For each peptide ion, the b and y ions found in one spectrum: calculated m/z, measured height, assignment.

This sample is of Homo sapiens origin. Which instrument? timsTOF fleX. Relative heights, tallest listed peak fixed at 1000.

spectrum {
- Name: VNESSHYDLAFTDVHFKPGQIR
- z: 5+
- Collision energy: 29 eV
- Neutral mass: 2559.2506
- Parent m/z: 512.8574
523.2329;591 = b9++
632.2856;548 = b11++
654.2842;678 = b6
740.3230;1000 = b13++
814.9490;87 = y14++
817.3475;96 = b7
932.3745;304 = b8
953.9941;426 = y16++
982.5581;513 = y8
}

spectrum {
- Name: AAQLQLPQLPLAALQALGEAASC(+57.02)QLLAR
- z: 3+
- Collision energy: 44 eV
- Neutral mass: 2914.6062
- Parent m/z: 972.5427
744.3854;825 = y14++
847.4454;937 = y7
918.4825;587 = y8
963.5622;762 = b9
989.5197;619 = y9
1033.5750;159 = y20++
1118.5623;698 = y10
1146.1306;540 = y22++
1175.5837;968 = y11
1202.6727;1000 = y23++
1315.7732;333 = b13
}

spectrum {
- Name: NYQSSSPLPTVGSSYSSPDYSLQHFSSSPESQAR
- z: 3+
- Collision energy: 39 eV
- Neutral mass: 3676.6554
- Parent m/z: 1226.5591
861.4061;881 = y8
948.4381;627 = y9
1075.5055;661 = b10
1231.5953;1000 = b12
}

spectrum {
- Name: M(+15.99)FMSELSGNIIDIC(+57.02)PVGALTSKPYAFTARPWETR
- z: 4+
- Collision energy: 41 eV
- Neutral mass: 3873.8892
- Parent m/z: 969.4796
513.1836;526 = b4
755.3102;290 = b6
855.4415;132 = y14++
962.5074;605 = y16++
998.0260;592 = y17++
1013.4067;460 = b9
1026.5367;316 = y18++
1124.5973;1000 = y20++
1126.4907;132 = b10
1239.6075;263 = b23++
1356.6577;474 = b25++
}

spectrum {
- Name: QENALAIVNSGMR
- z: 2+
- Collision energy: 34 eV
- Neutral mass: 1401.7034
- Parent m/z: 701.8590
740.3937;357 = b7
776.4083;187 = y7
847.4454;379 = y8
960.5295;1000 = y9
1031.5667;385 = y10
1040.5371;231 = b10
1145.6095;198 = y11
}

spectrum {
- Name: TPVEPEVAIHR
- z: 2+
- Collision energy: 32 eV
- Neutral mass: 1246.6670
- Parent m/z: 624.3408
821.4628;396 = y7
823.4196;439 = b8
936.5037;259 = b9
950.5054;1000 = y8
1049.5739;842 = y9
1073.5626;331 = b10
1146.6266;173 = y10
}

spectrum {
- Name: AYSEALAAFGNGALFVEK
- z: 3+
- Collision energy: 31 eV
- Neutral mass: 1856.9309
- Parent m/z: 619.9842
522.2195;1000 = b5
635.3035;642 = b6
877.4778;582 = y8
924.4462;388 = b9
934.4993;373 = y9
981.4677;702 = b10
1081.5676;463 = y10
1152.6047;672 = y11
}

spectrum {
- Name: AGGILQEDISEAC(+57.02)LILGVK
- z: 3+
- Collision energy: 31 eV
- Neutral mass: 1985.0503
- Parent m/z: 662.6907
802.4855;133 = y7
873.5226;1000 = y8
897.4677;285 = b9
958.0139;570 = y18++
984.4996;164 = b10
1002.5652;364 = y9
1089.5973;400 = y10
1113.5422;455 = b11
}

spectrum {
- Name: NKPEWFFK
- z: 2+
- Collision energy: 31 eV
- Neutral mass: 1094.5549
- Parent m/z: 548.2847
627.3289;529 = y4
756.3715;431 = y5
802.3882;843 = b6
853.4243;1000 = y6
949.4567;863 = b7
981.5193;471 = y7
}